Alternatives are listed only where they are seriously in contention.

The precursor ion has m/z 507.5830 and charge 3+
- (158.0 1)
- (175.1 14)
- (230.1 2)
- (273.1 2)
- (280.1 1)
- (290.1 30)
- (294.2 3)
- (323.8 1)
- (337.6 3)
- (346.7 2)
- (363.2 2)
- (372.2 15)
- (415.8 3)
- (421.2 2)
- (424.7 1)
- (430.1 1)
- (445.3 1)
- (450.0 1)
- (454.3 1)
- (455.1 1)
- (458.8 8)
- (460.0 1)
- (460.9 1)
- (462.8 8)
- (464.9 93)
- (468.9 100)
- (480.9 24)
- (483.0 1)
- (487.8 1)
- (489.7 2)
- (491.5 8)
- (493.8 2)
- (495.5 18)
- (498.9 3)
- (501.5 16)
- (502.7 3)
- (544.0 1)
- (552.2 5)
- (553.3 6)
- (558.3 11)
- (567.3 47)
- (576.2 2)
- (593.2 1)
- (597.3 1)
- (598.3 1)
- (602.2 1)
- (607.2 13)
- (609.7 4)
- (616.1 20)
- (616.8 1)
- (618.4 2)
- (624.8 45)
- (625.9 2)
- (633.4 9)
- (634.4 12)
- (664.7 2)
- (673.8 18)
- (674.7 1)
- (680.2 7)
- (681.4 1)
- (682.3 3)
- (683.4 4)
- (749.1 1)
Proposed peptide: (tmt)-K(tmt)SS(ph)SSSEDR
Assignment confidence: good
Next best: (tmt)-K(tmt)S(ph)SSSSEDR (speculative)
PTMs: a TMT 6/10/11-plex tag on the N-terminus, a TMT 6/10/11-plex tag on K1 and phosphorylation on S3; Chemical formula: C52[13C]8H104N15[15N]2O26P; Precursor mass error: -0.9 ppm; Matched intensity: 56%; Bond coverage: 6 of 8; Source protein: Serine/threonine-protein kinase B-raf (BRAF, P15056); Organism: Homo sapiens; Precursor neutral mass: 1519.727 Da
Peak annotations for the leading candidate:
mz,ion
175.1,y1
290.1,y2
294.2,b1²⁺
337.6,b2²⁺
372.2,b3-H3PO4²⁺
458.8,y8-H2O²⁺
464.9,b4²⁺
501.5,prec-H2O³⁺
567.3,b7-H3PO4²⁺
607.2,b7-H2O²⁺
616.1,b7²⁺
624.8,b8-H3PO4²⁺
673.8,b8²⁺
680.2,y6
681.4,y6 M+1

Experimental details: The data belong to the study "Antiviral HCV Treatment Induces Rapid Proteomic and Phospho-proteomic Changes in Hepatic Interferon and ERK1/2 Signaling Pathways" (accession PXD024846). Sample origin: Homo sapiens. Experimental condition: material: liver biopsy; clinical group: chronic hepatitis C virus infection; treatment: before and after direct-acting antiviral therapy mixed in TMT plex. Acquired on Orbitrap Fusion. MS2 resolution: low (0.5 m/z tolerance).